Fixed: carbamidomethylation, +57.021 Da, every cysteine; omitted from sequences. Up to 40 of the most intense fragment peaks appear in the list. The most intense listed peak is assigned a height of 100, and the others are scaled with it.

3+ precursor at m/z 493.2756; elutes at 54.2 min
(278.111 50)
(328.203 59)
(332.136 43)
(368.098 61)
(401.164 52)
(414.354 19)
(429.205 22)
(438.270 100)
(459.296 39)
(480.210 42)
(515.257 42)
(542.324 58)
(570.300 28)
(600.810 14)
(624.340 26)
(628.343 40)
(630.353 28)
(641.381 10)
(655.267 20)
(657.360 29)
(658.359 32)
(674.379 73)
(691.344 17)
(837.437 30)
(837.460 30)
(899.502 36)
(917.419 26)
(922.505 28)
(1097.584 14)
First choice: KVLNWYNTLQAK
How sure: strong
PTMs: none
Chemical formula: C69H108N18O18
Precursor mass error: -2.7 ppm
Backbone bonds with an ion: 3 of 11
Neutral mass: 1476.805 Da
Residues whose order the peaks leave open: K1-W5, N7-T8, L9-K12
Assigned peaks:
| m/z | ion |
|---|---|
| 438.27 | b4-17 |
| 459.30 | y4 |
| 542.32 | y5-18 |
| 624.34 | b5-17 |
| 641.38 | b5 |
| 657.36 | y6-17 |
| 674.38 | y6 |
| 837.44 | y7 |

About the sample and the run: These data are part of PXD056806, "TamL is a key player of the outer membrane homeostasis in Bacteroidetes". Sample: Flavobacterium johnsoniae. Sample conditions: medium: CYE medium. Proteins were subjected to digestion with trypsin. Acquisition was done on timsTOF Pro.